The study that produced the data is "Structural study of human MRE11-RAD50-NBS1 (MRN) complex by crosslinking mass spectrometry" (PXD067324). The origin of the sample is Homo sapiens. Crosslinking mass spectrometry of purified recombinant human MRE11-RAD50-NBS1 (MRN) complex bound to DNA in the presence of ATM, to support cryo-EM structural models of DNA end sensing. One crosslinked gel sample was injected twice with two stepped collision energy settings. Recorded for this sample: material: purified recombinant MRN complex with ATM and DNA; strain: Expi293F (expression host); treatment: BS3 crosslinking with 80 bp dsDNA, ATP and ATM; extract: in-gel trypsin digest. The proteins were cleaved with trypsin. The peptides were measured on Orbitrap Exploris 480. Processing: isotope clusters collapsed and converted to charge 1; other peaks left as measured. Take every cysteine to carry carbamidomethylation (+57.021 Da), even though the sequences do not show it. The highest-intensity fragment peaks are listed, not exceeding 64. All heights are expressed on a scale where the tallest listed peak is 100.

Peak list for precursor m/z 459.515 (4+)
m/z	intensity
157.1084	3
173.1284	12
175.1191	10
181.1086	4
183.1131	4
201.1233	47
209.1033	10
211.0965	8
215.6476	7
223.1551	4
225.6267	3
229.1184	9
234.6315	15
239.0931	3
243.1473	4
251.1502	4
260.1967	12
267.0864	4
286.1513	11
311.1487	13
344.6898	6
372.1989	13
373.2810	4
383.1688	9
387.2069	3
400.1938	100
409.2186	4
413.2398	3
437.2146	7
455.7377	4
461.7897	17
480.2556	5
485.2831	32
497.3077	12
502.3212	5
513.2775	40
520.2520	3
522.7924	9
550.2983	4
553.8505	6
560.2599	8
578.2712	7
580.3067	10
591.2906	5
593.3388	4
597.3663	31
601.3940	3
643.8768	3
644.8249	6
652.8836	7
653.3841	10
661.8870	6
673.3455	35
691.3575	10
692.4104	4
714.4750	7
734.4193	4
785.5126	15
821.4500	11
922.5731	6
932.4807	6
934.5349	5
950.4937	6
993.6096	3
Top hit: RENIESLAHALVEIIK
Confidence: 0.99
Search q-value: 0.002 | Taxon: Homo sapiens | Neutral mass: 1834.031 Da | Cleavage: one end was not made by the enzyme | Stretches of unproven order: R1-E2, I15-K16
Peak labels:
157.1084	3	n/a
173.1284	12	SL-CO internal
175.1191	10	n/a
181.1086	4	AH-CO internal
183.1131	4	SL-H2O internal
201.1233	47	SL internal
209.1033	10	AH internal
211.0965	8	n/a
215.6476	7	n/a
223.1551	4	n/a
225.6267	3	n/a
229.1184	9	VE internal
234.6315	15	n/a
239.0931	3	n/a
243.1473	4	n/a
251.1502	4	n/a
260.1967	12	y2
267.0864	4	n/a
286.1513	11	b2
311.1487	13	n/a
344.6898	6	n/a
372.1989	13	a3
373.2810	4	y3
383.1688	9	b3-NH3
387.2069	3	n/a
400.1938	100	b3
409.2186	4	SLAH internal
413.2398	3	ALVE internal
437.2146	7	n/a
455.7377	4	n/a
461.7897	17	y8++
480.2556	5	n/a
485.2831	32	a4
497.3077	12	y9++
502.3212	5	y4
513.2775	40	b4
520.2520	3	n/a
522.7924	9	n/a
550.2983	4	n/a
553.8505	6	y10++
560.2599	8	n/a
578.2712	7	n/a
580.3067	10	n/a
591.2906	5	n/a
593.3388	4	n/a
597.3663	31	y11++
601.3940	3	y5
643.8768	3	n/a
644.8249	6	n/a
652.8836	7	y12-H2O++
653.3841	10	y12-H2O++ isotope
661.8870	6	y12++
673.3455	35	n/a
691.3575	10	n/a
692.4104	4	n/a
714.4750	7	y6
734.4193	4	n/a
785.5126	15	y7
821.4500	11	n/a
922.5731	6	y8
932.4807	6	n/a
934.5349	5	n/a
950.4937	6	n/a
993.6096	3	y9